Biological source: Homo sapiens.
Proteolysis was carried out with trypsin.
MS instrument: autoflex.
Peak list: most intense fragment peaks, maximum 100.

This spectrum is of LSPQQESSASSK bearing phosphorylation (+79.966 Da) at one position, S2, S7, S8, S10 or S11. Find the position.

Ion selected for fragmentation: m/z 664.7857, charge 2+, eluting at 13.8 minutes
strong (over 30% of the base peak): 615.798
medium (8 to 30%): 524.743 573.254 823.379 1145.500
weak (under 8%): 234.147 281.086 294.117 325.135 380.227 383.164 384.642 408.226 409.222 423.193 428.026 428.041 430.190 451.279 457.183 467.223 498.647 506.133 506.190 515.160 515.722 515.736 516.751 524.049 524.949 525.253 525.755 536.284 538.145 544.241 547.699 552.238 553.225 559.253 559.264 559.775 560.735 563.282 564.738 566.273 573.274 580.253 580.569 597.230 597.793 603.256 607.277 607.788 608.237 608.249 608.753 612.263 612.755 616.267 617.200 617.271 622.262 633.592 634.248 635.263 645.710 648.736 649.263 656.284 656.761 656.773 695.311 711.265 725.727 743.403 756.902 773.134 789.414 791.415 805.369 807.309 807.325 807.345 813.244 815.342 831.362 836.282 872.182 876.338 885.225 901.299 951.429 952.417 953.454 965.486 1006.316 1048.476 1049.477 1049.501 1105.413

Assigned site S2: LS(+79.97)PQQESSASSK. y10 2+ at 524.743, y6 at 566.273 and y8 at 823.379: consistent with S2, not with S7. The ion evidence from y10 2+ at 524.743, y6 at 566.273 and y8 at 823.379 matches a modified S2 and not a modification on S8. Supporting ion data: y10 2+ at 524.743, y6 at 566.273 and y8 at 823.379. Fit: S2, not S10.

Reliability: 0.99
Annotation:
  234.147 y2
  281.086 b2
  408.226 b4-H3PO4
  467.223 y9-H2O 2+
  506.190 b4
  515.736 y10-H2O 2+
  524.743 y10 2+
  536.284 b5-H3PO4
  559.264 y11-H3PO4 2+
  566.273 y6
  608.249 y11 2+
  615.798 prec-H3PO4 2+
  634.248 b5
  656.284 prec-NH3 2+
  695.311 y7
  805.369 y8-H2O
  823.379 y8
  951.429 y9
  1048.476 y10